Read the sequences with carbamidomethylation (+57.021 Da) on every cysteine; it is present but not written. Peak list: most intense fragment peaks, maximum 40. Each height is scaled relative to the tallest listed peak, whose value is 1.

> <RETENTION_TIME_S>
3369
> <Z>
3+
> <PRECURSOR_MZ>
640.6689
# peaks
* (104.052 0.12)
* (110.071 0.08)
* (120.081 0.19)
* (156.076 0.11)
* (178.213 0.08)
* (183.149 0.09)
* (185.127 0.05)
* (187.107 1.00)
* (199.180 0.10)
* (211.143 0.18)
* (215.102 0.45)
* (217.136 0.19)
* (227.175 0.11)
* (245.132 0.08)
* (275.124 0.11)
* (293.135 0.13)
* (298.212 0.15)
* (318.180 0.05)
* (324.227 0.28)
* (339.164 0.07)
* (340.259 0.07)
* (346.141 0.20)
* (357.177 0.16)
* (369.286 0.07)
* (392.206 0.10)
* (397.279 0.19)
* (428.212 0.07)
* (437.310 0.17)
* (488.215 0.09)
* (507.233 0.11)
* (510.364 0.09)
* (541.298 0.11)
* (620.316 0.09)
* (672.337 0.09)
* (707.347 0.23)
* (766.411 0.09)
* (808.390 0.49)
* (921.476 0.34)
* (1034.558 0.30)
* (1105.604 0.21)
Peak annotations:
187.107  a2
808.390  y7
215.102  b2
921.476  y8
1034.558  y9
707.347  y6
1105.604  y10
346.141  b3
217.136  internal-ML-CO
357.177  internal-LEN
298.212  internal-LAL
293.135  y2
104.052  immonium M
156.076  y1
227.175  internal-LL
275.124  y2-H2O
507.233  y4
392.206  y3
199.180  internal-LL-CO
620.316  y5
488.215  internal-MLEN
245.132  internal-ML
110.071  immonium H
428.212  internal-ENLA
339.164  internal-LEN-H2O
185.127  internal-LA
Ranking:
#1 DVMLENLALLTSLDVHH (prob. 0.99)
Mods: none
Theoretical neutral mass: 1918.9822 Da
Explained intensity: 75%
Bond coverage: 12 of 16
Specificity: one end was not made by the enzyme
Order not fixed by the main ion series: D1-V2, L4-L7

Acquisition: Conditions of this sample: run type: standard; material: synthetic tryptic peptide pool. MS2 spectra: HCD, acquired on Orbitrap Fusion ETD. Source: synthetic peptides.